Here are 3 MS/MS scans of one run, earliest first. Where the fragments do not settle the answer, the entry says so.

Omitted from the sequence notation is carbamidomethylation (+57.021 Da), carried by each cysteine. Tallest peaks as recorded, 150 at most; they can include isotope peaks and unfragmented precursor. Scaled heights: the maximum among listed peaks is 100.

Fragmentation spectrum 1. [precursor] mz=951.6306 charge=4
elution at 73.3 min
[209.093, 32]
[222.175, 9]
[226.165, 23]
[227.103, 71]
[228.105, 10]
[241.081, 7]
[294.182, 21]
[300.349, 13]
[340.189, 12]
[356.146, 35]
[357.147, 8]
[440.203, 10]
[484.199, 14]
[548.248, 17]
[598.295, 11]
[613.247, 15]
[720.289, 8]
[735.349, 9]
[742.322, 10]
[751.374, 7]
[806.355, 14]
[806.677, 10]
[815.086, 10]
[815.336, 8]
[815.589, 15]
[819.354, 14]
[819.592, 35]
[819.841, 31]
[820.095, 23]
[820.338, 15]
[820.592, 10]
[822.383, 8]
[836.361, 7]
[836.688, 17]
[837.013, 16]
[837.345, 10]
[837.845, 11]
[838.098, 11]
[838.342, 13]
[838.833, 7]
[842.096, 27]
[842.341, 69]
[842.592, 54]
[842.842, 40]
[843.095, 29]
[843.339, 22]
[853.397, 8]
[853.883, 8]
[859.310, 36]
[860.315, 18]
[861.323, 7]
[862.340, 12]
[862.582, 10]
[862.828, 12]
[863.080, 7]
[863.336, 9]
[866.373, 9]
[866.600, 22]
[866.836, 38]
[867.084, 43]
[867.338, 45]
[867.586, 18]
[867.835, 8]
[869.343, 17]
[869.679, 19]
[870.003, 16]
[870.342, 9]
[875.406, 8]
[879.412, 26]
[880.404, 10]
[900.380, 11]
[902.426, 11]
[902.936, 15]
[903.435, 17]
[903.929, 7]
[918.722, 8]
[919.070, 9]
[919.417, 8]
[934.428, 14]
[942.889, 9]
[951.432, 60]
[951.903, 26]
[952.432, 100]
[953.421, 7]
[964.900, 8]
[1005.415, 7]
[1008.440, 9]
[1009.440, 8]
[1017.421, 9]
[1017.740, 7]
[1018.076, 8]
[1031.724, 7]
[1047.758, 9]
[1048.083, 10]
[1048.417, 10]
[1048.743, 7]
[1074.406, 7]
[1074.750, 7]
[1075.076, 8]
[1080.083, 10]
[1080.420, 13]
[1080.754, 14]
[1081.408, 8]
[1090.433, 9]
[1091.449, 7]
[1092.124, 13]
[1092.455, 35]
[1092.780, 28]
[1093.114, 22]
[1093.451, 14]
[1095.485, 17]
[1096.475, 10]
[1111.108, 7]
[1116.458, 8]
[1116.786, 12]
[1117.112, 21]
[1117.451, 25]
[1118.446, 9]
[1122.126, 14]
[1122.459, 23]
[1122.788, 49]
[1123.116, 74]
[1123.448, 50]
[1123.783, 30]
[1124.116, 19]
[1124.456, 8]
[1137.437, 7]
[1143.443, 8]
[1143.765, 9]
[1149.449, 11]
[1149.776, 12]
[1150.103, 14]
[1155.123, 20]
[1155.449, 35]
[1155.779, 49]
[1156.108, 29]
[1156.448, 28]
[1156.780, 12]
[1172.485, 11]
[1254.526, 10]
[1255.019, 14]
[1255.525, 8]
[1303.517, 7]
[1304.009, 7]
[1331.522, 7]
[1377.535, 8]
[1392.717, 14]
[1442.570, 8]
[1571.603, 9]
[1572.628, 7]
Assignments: no ion series assigned
Top candidate: unassigned

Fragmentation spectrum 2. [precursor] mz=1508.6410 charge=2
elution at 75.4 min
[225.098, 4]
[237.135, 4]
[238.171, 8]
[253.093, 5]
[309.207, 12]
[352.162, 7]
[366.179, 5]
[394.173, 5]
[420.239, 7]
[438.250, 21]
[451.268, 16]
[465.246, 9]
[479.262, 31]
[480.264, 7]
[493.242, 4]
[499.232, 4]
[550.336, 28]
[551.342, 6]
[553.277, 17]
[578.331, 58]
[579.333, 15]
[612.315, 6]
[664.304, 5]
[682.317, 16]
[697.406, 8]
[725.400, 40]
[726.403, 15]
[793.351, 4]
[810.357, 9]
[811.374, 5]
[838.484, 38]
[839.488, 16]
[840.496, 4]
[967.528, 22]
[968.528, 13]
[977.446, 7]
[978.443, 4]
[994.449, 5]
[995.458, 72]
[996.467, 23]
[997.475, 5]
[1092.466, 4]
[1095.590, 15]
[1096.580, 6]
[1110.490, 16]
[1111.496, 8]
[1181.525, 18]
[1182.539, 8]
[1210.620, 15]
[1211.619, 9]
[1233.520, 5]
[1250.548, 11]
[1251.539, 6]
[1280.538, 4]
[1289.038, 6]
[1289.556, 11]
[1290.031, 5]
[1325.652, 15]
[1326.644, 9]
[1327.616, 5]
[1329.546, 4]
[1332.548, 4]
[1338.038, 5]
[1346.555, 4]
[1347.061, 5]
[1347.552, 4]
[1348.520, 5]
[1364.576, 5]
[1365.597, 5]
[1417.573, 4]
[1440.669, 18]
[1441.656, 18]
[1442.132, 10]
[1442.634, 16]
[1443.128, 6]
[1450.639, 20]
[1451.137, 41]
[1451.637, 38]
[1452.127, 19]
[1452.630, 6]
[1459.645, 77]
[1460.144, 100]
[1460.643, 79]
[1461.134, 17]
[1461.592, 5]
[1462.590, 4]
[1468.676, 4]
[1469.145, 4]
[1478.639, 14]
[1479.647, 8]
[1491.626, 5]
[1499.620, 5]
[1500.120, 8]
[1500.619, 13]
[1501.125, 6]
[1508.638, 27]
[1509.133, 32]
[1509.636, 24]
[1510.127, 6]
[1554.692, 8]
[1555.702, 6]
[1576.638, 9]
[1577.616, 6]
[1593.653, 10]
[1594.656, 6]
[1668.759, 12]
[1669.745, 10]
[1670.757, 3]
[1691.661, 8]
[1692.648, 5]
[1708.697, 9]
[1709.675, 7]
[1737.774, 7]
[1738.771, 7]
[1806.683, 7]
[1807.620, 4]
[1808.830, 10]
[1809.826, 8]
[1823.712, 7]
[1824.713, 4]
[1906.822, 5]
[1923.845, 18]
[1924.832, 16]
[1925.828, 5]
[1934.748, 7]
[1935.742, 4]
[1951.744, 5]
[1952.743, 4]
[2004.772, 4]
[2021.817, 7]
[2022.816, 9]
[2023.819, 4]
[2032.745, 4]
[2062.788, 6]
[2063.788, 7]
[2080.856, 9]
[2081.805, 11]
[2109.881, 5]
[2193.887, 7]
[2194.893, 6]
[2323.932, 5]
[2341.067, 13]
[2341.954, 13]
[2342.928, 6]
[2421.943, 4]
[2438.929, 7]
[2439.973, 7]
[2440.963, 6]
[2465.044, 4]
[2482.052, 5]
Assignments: no ion series assigned
Top candidate: no reliable match

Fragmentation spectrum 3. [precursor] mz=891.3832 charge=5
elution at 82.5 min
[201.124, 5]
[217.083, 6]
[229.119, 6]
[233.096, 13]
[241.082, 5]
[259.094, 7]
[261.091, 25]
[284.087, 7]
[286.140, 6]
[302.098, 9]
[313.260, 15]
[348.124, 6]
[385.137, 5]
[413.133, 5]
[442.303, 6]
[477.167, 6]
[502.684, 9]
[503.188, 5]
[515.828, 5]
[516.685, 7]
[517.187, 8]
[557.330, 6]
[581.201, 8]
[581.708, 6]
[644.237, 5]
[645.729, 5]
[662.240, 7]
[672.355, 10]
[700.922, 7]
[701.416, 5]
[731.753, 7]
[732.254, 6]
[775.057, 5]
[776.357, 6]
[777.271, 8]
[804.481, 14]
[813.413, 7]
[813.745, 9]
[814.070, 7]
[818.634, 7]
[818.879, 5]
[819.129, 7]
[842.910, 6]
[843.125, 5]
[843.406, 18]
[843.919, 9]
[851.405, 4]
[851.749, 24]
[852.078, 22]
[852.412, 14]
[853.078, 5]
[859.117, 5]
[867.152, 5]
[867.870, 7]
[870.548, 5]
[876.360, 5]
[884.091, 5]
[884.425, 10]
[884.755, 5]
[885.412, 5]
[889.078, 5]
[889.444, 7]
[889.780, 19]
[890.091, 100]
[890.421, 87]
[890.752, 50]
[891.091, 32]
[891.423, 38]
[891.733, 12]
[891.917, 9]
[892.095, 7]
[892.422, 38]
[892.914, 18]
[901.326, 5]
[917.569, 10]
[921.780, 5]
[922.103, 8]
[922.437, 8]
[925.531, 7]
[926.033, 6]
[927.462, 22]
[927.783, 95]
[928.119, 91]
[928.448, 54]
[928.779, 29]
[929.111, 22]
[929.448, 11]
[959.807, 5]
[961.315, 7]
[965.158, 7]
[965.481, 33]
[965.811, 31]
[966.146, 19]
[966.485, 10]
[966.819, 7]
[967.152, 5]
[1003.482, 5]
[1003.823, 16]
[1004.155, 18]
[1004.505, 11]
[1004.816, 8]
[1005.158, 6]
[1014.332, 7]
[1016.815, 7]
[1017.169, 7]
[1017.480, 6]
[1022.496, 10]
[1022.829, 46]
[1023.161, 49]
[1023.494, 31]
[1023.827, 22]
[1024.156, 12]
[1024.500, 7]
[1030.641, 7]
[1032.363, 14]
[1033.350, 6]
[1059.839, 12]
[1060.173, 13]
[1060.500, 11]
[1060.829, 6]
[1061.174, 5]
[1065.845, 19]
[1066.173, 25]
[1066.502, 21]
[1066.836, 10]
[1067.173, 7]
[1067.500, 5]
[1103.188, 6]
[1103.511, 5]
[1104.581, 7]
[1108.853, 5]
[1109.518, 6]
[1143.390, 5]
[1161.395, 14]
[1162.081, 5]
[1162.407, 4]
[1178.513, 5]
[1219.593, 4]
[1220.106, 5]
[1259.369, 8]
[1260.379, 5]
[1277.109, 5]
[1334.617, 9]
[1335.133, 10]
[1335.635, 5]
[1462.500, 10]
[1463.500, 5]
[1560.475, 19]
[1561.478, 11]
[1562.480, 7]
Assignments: no ion series assigned
Top candidate: none found

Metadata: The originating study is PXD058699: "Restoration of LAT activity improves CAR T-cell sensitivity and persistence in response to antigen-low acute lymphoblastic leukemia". The sample derives from Homo sapiens. Sample details: strain: Jurkat (CD22BBz CAR clone) co-incubated with NALM6; material: cells; time: 15 min co-incubation; extract: phosphopeptides (TiO2 and Fe-NTA enrichment); fraction: high pH fraction 6. enzyme=trypsin. MS/MS on Q Exactive HF-X, fragmentation by HCD.